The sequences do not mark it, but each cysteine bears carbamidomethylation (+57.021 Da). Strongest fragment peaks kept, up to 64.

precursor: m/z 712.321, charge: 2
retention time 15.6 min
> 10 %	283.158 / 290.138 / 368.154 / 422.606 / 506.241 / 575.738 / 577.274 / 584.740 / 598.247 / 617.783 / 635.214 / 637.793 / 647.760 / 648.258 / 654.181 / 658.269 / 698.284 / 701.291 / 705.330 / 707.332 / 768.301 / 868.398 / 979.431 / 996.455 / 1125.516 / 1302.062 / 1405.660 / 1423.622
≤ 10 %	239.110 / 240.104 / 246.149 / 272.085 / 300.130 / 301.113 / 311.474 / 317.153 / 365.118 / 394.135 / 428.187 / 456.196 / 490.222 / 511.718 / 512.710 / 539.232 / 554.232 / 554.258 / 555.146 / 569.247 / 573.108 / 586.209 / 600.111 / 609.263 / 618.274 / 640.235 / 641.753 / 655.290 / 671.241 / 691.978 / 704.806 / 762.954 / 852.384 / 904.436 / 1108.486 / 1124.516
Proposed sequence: GNQQQYQAEMAR, 0.99
Modifications: none; Molecular formula: C57H90N20O21S; Monoisotopic mass: 1422.6310 Da; Share of listed intensity explained: 40%; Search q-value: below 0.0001; Residues whose order the peaks leave open: G1-Q3, E9-R12
Explained peaks:
ion	m/z
y7	868.398
y8	996.455
y6	705.330
y5	577.274
y10-18(2+)	617.783
b6-18	701.291
y8-17	979.431
y4	506.241
b3	300.130
y9	1124.516
y10-17(2+)	618.274
y8-17(2+)	490.222
b4	428.187

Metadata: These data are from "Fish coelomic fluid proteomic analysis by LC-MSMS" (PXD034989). enzyme=trypsin. Source instrument: timsTOF Pro.